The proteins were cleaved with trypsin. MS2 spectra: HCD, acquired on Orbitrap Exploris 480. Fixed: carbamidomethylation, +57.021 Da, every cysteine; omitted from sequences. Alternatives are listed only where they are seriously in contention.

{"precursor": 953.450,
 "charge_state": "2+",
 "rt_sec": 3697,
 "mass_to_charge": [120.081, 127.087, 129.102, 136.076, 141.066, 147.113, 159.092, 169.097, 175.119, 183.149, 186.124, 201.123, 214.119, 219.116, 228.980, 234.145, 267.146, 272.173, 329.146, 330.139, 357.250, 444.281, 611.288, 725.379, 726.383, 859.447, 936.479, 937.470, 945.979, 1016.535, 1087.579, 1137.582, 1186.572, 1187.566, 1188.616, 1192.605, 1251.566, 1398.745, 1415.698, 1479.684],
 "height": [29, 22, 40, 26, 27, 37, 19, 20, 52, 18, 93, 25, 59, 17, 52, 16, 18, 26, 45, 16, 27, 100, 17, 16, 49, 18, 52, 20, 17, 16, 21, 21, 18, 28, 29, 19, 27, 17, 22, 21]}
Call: NVDVDIDM[Oxidation]ETQWSPLK (very likely, 90%)
Modifications: oxidation on M8
Molecular formula: C82H128N20O30S
Theoretical neutral mass: 1904.8826 Da
Matched intensity: 36%
Cleavages seen: 5 of 15
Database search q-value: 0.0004
Measured neutral mass: 1904.885 Da
Order not fixed by the main ion series: N1-V2, V4-W12, P14-L15
Annotation: 129.102 is y1-H2O; 147.113 is y1; 159.092 is immonium W; 186.124 is a2; 214.119 is b2; 329.146 is b3; 357.250 is y3; 444.281 is y4; 1186.572 is y10-CH4SO